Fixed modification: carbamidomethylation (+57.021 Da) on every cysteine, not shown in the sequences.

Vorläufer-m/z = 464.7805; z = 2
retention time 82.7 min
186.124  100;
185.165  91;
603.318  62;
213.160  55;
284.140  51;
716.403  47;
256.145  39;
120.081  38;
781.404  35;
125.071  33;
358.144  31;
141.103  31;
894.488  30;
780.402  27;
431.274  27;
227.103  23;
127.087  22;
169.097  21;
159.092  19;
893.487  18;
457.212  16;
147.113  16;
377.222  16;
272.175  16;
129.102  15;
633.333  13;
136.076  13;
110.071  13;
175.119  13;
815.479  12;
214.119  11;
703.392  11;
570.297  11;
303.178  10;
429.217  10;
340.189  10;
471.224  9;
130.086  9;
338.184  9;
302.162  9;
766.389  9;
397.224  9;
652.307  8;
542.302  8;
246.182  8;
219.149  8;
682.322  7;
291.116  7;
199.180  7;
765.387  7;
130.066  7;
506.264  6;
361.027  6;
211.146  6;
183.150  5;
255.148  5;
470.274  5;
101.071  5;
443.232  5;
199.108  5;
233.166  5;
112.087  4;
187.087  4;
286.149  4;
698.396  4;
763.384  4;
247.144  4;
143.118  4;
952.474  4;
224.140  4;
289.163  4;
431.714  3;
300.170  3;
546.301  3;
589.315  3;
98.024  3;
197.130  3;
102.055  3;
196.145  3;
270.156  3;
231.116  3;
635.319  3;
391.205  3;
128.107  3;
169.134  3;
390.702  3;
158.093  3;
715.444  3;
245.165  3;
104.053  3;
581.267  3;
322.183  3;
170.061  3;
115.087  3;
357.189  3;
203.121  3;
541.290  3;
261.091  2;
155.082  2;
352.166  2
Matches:
  IVLPEMVK [99%]
Modifications: none | Monoisotopic mass: 927.5463 Da | Cleavages seen: 6 of 7 | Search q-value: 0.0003 | Neutral mass: 927.546 Da | Residues the ladder does not order: I1-V2
What each peak is:
m/z 102.055: imm(E)
m/z 104.053: imm(M)
m/z 129.102: y1-H2O
m/z 130.086: y1-NH3
m/z 147.113: y1
m/z 185.165: a2
m/z 213.160: b2
m/z 246.182: y2
m/z 302.162: y5++
m/z 340.189: int. LPE
m/z 358.144: int. PEM
m/z 377.222: y3
m/z 457.212: int. PEMV
m/z 471.224: int. LPEM
m/z 506.264: y4
m/z 603.318: y5
m/z 698.396: y6-H2O
m/z 716.403: y6

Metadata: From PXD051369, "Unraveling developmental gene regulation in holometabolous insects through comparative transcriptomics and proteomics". Biological source: Bombyx mori. Sample details: material: whole animal; time: egg, freshly laid (white); stage: egg. The proteins underwent trypsin digestion. Peptides were fragmented with HCD and the spectra were recorded on Orbitrap Exploris 480.